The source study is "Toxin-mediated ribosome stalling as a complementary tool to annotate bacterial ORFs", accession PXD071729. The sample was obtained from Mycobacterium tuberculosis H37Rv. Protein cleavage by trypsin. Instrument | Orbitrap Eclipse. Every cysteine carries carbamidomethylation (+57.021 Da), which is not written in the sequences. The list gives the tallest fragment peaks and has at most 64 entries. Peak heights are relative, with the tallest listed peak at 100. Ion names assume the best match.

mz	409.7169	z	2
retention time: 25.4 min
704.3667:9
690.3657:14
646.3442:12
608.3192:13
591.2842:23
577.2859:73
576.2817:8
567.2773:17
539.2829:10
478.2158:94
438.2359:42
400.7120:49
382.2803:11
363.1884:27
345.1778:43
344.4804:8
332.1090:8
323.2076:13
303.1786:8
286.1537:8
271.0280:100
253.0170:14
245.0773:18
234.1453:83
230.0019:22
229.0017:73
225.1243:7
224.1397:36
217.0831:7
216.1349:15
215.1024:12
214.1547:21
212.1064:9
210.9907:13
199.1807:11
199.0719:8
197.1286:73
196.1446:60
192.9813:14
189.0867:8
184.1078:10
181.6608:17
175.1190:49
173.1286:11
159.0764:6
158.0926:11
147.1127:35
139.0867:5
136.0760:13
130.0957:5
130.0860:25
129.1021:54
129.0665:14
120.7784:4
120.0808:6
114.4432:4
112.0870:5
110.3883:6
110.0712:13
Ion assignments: y1-H2O 129.10, y1-NH3 130.09, y1 147.11, ES-CO internal 189.09, ES-H2O internal 199.07, a2 214.15, VD internal 215.10, y2-H2O 216.13, ES internal 217.08, b2-H2O 224.14, b2-NH3 225.12, y2 234.15, DE internal 245.08, b3-H2O 323.21, DES internal 332.11, y3-H2O 345.18, y3 363.19, p-H2O²⁺ 400.71, b4-H2O 438.24, y4 478.22, b5-H2O 567.28, y5 577.29, y6 690.37
Assignment: QLVDESK
Reliability: 0.99
PTMs: none; Formula: C34H59N9O14; Theoretical neutral mass: 817.4181 Da; Precursor error: +1.3 ppm; Bonds covered: 6 of 6; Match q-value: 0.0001; From protein: Putative diacyglycerol O-acyltransferase Rv3480c (Rv3480c, P9WKA7); Organism: Mycobacterium tuberculosis